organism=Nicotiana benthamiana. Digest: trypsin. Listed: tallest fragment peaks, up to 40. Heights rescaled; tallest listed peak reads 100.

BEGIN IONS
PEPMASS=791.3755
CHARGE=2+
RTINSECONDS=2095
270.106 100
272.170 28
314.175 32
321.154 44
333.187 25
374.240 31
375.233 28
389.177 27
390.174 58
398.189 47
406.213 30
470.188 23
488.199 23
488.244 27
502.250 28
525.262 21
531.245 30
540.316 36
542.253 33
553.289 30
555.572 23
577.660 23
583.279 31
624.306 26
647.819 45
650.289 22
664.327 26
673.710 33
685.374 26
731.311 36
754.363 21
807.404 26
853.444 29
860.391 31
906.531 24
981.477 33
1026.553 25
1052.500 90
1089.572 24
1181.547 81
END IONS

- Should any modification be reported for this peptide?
  Nope.

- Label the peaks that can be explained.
  406.213	y3 +QMK
553.289	y4 +F
624.306	y5 +A
981.477	y8 +EVE
1052.500	y9 +A
1181.547	y10 +E
647.819	y11++ +L
270.106	b3-H2O
583.279	b6-H2O

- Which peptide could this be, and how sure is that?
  {"ASELEAEVEAFQMK": "firm, 99%"}